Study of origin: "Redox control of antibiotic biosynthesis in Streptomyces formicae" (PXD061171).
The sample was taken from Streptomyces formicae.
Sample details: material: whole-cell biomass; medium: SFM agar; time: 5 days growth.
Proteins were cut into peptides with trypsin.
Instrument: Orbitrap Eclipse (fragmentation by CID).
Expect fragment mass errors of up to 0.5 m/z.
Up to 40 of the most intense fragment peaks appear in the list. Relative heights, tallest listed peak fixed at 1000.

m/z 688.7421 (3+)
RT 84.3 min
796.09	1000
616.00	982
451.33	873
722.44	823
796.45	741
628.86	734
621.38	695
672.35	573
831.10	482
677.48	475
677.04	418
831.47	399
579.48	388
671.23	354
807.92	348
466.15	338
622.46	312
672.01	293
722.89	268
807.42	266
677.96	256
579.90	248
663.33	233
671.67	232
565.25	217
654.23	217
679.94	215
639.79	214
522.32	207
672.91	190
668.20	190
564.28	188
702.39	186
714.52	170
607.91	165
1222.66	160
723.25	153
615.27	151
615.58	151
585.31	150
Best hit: (tmtpro)-LFHIDLNGQTGIK(tmtpro) 99%
Modified residues: a TMTpro tag on the N-terminus and a TMTpro tag on K13 | Molecular formula: C82[13C]14H156N20[15N]4O25 | Monoisotopic mass: 2063.2025 Da | Species: Streptomyces formicae | Neutral mass: 2063.204 Da | Stretches of unproven order: L1-F2, I4-L6
Fragment matches: 451.33 = y1 | 522.32 = b6 2+ | 564.28 = y2 | 565.25 = b2 | 579.48 = b7 2+ | 607.91 = b8 2+ | 621.38 = y3 | 622.46 = y3 13C | 663.33 = b9-NH3 2+ or b9-H2O 2+ | 672.35 = b9 2+ | 702.39 = b3 | 722.44 = y4 | 722.89 = b10 2+ | 807.92 = b12 2+